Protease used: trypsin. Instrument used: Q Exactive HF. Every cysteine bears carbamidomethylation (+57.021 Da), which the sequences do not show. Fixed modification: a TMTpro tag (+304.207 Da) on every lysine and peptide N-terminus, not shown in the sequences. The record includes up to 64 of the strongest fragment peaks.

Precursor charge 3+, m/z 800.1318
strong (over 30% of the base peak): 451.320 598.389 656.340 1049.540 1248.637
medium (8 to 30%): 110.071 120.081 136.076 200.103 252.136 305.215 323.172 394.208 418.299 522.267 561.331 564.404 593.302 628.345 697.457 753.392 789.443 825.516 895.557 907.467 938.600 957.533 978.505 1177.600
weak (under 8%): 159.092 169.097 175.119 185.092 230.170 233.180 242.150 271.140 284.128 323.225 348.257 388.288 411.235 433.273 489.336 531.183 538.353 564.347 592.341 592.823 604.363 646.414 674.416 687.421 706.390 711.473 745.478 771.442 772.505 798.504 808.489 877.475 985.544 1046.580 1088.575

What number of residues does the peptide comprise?
Number of residues: 17.

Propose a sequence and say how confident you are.
M[Oxidation]GFPPGAAQALVLQVFK (prob. 99%)

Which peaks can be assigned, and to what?
120.081 immonium F, 200.103 int AQ, 242.150 int LQ, 252.136 int PPG, 271.140 int AAQ, 305.215 intact tag, 323.172 int PPGA, 394.208 int PPGAA, 451.320 y1, 522.267 int PPGAAQ, 592.341 b3-CH4SO, 598.389 y2, 628.345 a3, 656.340 b3, 697.457 y3, 753.392 b4, 808.489 y4-NH3, 825.516 y4, 907.467 b6, 938.600 y5, 978.505 b7, 985.544 b8-CH4SO, 1049.540 b8, 1177.600 b9, 1248.637 b10

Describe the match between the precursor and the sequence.
Compared with the calculated m/z (800.1319), the error amounts to -0.2 ppm.

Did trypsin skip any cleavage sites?
Missed sites: 0.

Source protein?
NudC domain containing 3 (Nudcd3, A0A8I6A4I4), residues 51 to 67; the same sequence is also encoded elsewhere (other genes: 1).

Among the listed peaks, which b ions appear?
b3, b4, b6, b7, b8, b9 and b10.